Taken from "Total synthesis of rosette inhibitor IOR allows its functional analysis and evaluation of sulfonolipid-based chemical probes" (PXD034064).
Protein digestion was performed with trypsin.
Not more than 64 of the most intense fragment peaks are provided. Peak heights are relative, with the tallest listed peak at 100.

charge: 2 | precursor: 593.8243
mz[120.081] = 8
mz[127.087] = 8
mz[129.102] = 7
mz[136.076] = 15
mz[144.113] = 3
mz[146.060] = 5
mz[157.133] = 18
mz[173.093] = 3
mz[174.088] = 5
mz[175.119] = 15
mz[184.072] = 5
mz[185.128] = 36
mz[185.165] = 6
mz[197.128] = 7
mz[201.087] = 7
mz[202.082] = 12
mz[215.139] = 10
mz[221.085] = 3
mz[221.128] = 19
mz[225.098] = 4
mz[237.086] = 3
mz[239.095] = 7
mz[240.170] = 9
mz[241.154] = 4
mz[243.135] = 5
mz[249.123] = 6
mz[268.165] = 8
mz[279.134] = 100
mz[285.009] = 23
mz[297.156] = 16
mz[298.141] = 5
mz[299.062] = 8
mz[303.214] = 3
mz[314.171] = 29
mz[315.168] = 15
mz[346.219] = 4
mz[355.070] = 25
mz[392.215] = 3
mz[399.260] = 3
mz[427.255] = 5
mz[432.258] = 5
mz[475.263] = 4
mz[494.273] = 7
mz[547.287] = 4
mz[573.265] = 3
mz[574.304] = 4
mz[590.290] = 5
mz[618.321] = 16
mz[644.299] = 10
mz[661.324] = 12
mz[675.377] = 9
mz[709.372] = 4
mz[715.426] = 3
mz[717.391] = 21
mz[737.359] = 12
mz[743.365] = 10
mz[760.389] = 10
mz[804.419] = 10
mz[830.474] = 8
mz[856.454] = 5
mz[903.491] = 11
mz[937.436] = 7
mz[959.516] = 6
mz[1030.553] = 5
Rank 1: LAEIVADEK(+43.01)R 85%
PTMs: carbamylation on K9
Calculated mass: 1185.6354 Da
Error: -1.1 ppm
Backbone bonds with an ion: 8 of 9
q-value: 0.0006
Measured neutral mass: 1185.634 Da
Annotated peaks:
185.128: b2
314.171: b3
157.133: a2
175.119: y1
661.324: y5
743.365: y6-NH3
760.389: y6
644.299: y5-NH3
427.255: b4
856.454: y7-NH3
590.290: y4
346.219: y2
475.263: y3
573.265: y4-NH3
399.260: a4